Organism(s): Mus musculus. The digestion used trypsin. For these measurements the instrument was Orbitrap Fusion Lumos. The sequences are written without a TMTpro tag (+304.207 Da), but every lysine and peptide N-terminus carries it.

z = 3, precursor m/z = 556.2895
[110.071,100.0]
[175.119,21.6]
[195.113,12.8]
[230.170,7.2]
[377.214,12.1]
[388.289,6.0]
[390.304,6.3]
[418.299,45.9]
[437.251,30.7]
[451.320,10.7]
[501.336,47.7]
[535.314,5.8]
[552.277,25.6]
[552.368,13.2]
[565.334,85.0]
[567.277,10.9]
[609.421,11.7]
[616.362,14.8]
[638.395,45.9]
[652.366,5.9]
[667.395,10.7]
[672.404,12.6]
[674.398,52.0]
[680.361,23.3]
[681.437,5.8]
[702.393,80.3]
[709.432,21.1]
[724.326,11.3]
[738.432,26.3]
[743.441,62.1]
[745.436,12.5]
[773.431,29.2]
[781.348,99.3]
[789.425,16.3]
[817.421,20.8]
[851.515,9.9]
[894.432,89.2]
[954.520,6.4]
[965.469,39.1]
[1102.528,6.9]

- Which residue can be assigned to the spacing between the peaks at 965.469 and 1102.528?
  A residue mass of 137.059, that of histidine (H), matches the observed gap of 137.059.

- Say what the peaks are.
  * 175.119 = y1
* 437.251 = y3
* 552.277 = y4
* 724.326 = y6
* 781.348 = y7
* 894.432 = y8
* 965.469 = y9
* 1102.528 = y10
* 418.299 = b1
* 565.334 = b2
* 702.393 = b3
* 773.431 = b4
* 501.336 = b2-CH4SO
* 638.395 = b3-CH4SO
* 709.432 = b4-CH4SO
* 390.304 = a1
* 674.398 = a3
* 745.436 = a4
* 110.071 = imm H

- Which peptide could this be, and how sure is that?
  LM[Oxidation]HAIGGDDYVR
Match probability: 99%

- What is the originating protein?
  Prenylcysteine oxidase 1 (Pcyox1, Q9CQF9), residues 182 to 193.

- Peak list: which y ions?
  y1, y3, y4, y6, y7, y8, y9 and y10.